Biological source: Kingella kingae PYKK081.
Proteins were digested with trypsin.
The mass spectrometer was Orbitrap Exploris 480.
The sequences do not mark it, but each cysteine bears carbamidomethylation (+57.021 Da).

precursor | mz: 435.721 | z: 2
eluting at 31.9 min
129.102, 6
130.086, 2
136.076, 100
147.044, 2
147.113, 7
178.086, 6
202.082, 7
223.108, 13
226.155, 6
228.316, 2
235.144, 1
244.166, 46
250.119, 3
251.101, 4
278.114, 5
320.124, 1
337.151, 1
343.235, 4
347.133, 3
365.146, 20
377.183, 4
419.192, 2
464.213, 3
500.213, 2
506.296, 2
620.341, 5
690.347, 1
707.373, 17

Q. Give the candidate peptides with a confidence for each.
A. YSNYVPK - 99%

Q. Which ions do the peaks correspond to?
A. 129.10 is y1-H2O, 130.09 is y1-NH3, 136.08 is imm Y, 147.11 is y1, 202.08 is internal SN, 223.11 is a2, 226.16 is y2-H2O, 244.17 is y2, 250.12 is internal NY-CO, 251.10 is b2, 278.11 is internal NY, 337.15 is a3, 343.24 is y3, 347.13 is b3-H2O, 365.15 is b3, 377.18 is internal NYV, 464.21 is internal SNYV, 506.30 is y4, 620.34 is y5, 690.35 is y6-NH3, 707.37 is y6